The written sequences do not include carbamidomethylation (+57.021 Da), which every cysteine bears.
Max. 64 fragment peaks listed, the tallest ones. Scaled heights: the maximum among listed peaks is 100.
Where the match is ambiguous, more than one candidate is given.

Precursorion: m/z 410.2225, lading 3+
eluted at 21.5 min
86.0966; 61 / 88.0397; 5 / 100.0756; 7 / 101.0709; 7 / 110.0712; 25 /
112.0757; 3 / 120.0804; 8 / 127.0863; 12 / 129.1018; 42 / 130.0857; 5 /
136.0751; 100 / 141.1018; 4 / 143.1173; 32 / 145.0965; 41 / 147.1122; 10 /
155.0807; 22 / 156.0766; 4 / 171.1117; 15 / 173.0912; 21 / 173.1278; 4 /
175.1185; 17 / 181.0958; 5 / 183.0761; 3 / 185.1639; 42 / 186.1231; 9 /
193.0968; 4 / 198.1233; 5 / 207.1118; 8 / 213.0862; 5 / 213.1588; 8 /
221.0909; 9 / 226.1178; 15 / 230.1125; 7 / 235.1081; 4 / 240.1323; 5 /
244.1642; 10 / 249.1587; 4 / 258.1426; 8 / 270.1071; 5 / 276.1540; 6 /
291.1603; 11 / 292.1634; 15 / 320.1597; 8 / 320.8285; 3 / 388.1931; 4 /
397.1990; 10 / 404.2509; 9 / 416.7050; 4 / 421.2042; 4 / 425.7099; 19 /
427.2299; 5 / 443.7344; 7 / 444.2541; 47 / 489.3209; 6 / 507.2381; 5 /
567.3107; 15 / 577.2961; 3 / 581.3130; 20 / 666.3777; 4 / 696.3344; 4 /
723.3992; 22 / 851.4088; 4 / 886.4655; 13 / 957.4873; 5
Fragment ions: 147.1122: y(1), 276.1540: y(2), 404.2509: y(3), 567.3107: y(4), 666.3777: y(5), 723.3992: y(6), 886.4655: y(7), 443.7344: y(7)(2+), 171.1117: b(2), 129.1018: y(1)-H2O, 130.0857: y(1)-NH3, 258.1426: y(2)-H2O, 143.1173: a(2), 244.1642: a(3), 320.1597: internal-YGV, 421.2042: internal-YKE, 136.0751: Y immonium
Call: VATAYGVYKEK [0.99]
Modified residues: none
Chemical formula: C57H89N13O17
Calculated mass: 1227.6499 Da
From protein: thioredoxin-dependent peroxiredoxin (bcp, A0A0K2GAH9)
Location: 100-110
Order not shown by the fragments: V1-A2, T3-A4

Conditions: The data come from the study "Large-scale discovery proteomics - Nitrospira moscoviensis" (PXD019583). The sample was taken from Nitrospira moscoviensis. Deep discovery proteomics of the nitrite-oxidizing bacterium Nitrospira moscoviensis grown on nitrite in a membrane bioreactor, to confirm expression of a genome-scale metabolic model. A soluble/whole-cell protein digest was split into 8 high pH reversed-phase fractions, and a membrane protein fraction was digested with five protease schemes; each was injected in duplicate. Sample conditions: run type: fraction series; strain: M-1; genome: NZ_CP011801.1; material: cells; medium: NOB mineral salts medium with nitrite; setting: membrane bioreactor, steady state; extract: soluble protein fraction, high pH reversed-phase fractionated; fraction: high pH fraction 3. Proteins were subjected to digestion with trypsin. Source instrument: Q Exactive.